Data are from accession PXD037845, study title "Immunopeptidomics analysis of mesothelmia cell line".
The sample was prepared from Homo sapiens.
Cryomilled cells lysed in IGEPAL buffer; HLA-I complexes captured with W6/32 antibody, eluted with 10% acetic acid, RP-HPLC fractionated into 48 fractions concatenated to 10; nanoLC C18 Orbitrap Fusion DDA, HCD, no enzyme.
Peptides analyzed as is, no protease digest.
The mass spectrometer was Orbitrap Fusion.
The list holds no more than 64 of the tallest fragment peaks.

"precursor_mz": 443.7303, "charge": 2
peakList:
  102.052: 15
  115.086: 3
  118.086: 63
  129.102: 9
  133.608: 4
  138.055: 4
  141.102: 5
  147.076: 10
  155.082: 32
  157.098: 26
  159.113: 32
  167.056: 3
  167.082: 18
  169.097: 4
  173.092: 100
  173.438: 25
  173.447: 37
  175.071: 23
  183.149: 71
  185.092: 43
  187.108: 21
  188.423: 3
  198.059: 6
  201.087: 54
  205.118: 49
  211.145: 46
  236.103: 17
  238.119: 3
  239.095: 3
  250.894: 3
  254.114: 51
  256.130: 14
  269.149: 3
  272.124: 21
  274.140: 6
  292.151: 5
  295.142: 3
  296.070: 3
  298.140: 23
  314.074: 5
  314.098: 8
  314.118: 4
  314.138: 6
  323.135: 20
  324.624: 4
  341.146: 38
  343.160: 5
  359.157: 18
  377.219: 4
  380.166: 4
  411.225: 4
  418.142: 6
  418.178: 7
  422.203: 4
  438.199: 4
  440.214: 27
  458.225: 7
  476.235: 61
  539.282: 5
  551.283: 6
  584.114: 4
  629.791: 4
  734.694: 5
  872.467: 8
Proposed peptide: AEPLPSSSV
Conf.: 99%
Close rivals: none
PTMs: none; Elemental formula: C38H63N9O15; Error: +1.9 ppm; Bond coverage: 6 of 8; Protein match: Histone-lysine N-methyltransferase SETD1A (SETD1A, O15047); Residues: 756-764; Species: Homo sapiens; Observed mass: 885.446 Da
Assigned peaks: 118.086 is y1 | 173.092 is a2 | 187.108 is y2-H2O | 201.087 is b2 | 205.118 is y2 | 254.114 is int. PSS-H2O | 272.124 is int. PSS | 274.140 is y3-H2O | 292.151 is y3 | 298.140 is b3 | 359.157 is int. PSSS | 411.225 is b4 | 458.225 is y5-H2O | 476.235 is y5